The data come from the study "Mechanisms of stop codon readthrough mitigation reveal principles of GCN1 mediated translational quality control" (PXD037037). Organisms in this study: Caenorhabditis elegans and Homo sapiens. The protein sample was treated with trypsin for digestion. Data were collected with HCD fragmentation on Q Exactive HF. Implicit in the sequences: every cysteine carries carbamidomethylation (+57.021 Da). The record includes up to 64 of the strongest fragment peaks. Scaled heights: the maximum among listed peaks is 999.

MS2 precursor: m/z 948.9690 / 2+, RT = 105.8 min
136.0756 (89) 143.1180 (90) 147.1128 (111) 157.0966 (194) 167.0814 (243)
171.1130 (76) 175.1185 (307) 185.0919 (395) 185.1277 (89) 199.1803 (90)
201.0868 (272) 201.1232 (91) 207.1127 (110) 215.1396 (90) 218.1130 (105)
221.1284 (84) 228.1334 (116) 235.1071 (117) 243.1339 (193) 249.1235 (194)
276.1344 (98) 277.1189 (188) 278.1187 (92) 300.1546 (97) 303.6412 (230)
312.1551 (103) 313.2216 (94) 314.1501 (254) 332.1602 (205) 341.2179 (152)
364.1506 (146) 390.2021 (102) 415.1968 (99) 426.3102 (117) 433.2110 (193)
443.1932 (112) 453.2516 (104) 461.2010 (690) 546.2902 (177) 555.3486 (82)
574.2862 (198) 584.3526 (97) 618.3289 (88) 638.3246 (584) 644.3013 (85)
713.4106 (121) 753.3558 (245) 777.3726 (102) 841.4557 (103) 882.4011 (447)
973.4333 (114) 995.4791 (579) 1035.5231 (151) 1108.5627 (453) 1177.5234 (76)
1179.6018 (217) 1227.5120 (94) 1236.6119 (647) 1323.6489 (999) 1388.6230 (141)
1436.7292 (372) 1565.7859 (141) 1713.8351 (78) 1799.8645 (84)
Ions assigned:
* 175.12 = y1
* 638.32 = y5
* 753.36 = y6
* 882.40 = y7
* 995.48 = y8
* 1108.56 = y9
* 1179.60 = y10
* 1236.61 = y11
* 1323.65 = y12
* 1436.73 = y13
* 1565.79 = y14
* 1799.86 = y16
* 185.09 = b2
* 332.16 = b3
* 461.20 = b4
* 574.29 = b5
* 167.08 = b2-H2O
* 314.15 = b3-H2O
* 443.19 = b4-H2O
* 157.10 = a2
* 433.21 = a4
* 546.29 = a5
* 185.13 = AL internal
* 201.12 = LS internal
* 207.11 = SF-CO internal
* 215.14 = EL-CO internal
* 221.13 = TF-CO internal
* 235.11 = SF internal
* 243.13 = EL internal
* 249.12 = TF internal
* 277.12 = FE internal
* 364.15 = SFE internal
* 390.20 = FEL internal
Call: PSFELSGALLEDTNTFR [almost certain]
Chemical formula: C84H129N21O29; Calculated mass: 1895.9265 Da; Precursor error: -1.6 ppm; Intensity explained: 73%; Backbone bonds with an ion: 13 of 16; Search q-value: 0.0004; Organism: Homo sapiens